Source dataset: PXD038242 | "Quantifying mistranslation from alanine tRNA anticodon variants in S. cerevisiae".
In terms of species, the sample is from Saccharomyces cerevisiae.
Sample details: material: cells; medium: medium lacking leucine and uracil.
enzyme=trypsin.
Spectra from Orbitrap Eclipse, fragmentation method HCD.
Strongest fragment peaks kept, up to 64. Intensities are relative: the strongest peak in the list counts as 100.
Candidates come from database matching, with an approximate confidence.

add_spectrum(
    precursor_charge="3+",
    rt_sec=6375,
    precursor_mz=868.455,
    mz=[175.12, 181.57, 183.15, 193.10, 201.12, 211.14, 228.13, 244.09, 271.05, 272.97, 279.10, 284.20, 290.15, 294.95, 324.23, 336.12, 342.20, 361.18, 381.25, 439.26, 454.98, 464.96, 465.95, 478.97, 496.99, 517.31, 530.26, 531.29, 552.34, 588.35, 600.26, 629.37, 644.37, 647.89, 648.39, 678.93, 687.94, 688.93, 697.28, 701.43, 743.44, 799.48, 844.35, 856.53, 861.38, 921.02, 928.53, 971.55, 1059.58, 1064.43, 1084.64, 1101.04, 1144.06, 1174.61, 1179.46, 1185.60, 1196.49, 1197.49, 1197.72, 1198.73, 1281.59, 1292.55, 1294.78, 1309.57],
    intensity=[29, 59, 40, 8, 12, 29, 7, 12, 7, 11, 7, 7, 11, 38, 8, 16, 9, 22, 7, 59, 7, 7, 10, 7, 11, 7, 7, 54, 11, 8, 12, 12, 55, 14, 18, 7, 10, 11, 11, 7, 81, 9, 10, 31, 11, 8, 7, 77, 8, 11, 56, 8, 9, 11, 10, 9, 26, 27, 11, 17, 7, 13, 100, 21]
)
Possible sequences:
#1 INENENFGYDIPLLDIVLK(ac)ADR - 0.99
Mods: acetylation on K19
Explained intensity: 73%
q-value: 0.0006
Protein match: Nucleoporin NUP188 (NUP188, P52593)
Precursor neutral mass: 2602.343 Da
Peak annotations: y1 = 175.12 | int IP-CO = 183.15 | int IP = 211.14 | b2 = 228.13 | int NE = 244.09 | int YD = 279.10 | int LK(ac) = 284.20 | y2 = 290.15 | int IPL = 324.23 | int GYD = 336.12 | int LLD = 342.20 | y3 = 361.18 | int DIPL = 439.26 | y4 = 531.29 | int PLLDI = 552.34 | b5 = 600.26 | y5 = 644.37 | y11++ = 647.89 | y11++ iso1 = 648.39 | b6-NH3 = 697.28 | y6 = 743.44 | b7-NH3 = 844.35 | y7 = 856.53 | b7 = 861.38 | y8 = 971.55 | b9-NH3 = 1064.43 | y9 = 1084.64 | b10-NH3 = 1179.46 | b10 = 1196.49 | b10 iso1 = 1197.49 | y10 = 1197.72 | b11-NH3 = 1292.55 | y11 = 1294.78 | b11 = 1309.57